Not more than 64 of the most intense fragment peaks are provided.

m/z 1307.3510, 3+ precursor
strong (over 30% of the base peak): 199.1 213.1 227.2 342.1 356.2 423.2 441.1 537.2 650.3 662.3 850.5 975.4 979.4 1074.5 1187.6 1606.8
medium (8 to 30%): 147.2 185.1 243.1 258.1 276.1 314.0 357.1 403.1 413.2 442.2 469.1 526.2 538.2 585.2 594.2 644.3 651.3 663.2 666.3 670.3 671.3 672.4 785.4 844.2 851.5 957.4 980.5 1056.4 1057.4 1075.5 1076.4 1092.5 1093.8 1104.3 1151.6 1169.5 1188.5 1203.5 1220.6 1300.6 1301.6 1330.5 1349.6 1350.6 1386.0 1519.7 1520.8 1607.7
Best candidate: ILELPFASGTMSMLVLLPDEVSNLEQLESIINFEK 0.90
Modifications: none
Molecular formula: C177H287N39O56S2
Calculated monoisotopic mass: 3919.0250 Da
Intensity explained: 41%
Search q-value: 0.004
Annotation:
356.2 b3
227.2 b2
537.2 y4
979.4 y8
199.1 a2
850.5 y7
650.3 y5
423.2 y3
1220.6 y10
538.2 y4 iso1
1092.5 y9
469.1 b4
1349.6 y11
851.5 y7 iso1
980.5 y8 iso1
258.1 y2-18
1203.5 y10-17
957.4 b18^2
357.1 b3 iso1
276.1 y2
147.2 y1

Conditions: Proteolysis: trypsin. Peptides were fragmented with HCD. Fragment tolerance: 0.5 m/z.